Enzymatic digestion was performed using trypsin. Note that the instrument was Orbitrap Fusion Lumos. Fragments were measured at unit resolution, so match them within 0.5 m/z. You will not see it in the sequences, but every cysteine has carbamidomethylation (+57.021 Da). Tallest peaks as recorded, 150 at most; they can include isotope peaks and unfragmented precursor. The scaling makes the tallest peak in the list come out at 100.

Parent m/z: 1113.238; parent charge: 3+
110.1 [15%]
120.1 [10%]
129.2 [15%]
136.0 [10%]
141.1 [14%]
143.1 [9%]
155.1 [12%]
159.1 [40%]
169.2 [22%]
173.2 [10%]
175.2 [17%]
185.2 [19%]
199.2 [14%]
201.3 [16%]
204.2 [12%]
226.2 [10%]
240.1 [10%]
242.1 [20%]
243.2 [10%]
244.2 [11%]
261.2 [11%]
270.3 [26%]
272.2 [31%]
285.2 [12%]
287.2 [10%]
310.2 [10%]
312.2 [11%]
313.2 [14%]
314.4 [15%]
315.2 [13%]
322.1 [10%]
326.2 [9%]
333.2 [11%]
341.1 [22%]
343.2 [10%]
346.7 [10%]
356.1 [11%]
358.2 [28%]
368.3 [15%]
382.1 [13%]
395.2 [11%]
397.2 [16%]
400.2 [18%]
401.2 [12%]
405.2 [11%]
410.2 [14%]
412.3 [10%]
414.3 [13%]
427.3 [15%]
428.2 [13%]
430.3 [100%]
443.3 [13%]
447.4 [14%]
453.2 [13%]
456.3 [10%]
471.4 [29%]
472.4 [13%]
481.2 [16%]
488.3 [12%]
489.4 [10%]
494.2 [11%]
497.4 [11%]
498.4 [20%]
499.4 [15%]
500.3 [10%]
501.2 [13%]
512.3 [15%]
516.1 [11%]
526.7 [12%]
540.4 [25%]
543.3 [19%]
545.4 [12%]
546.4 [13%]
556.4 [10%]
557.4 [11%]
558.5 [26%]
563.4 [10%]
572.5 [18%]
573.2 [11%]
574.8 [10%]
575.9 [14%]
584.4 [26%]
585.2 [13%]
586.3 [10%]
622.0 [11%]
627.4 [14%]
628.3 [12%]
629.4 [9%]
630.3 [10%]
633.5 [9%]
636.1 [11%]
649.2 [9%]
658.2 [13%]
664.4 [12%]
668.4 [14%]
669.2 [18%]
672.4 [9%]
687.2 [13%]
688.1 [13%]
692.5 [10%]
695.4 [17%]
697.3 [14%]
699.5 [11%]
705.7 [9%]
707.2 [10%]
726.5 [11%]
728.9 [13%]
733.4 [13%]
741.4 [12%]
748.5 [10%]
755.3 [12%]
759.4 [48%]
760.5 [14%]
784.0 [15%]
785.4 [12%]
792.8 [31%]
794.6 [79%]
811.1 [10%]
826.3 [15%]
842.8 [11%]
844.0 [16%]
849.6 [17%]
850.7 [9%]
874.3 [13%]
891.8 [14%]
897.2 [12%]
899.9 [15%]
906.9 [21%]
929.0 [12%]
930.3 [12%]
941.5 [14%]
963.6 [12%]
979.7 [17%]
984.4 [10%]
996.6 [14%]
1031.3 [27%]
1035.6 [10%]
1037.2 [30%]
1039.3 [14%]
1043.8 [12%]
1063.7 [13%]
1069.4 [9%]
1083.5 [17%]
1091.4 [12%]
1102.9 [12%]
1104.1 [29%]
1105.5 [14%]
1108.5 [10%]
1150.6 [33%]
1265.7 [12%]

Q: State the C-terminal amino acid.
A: Arginine, i.e. R.

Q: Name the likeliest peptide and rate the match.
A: IDPATGEQEIAHHVGEQIFDGNGQPIIAKPR
Confidence: 99%

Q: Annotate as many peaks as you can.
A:
110.1,imm. H
120.1,imm. F
175.2,y1
272.2,y2
326.2,b3
397.2,b4
400.2,y3
471.4,y4
584.4,y5
794.6,y7
906.9,b17^2
963.6,b18^2
979.7,y9
1037.2,b19^2
1108.5,b11-17
1150.6,y11
1265.7,y12

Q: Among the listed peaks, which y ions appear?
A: y1, y2, y3, y4, y5, y7, y9, y11 and y12.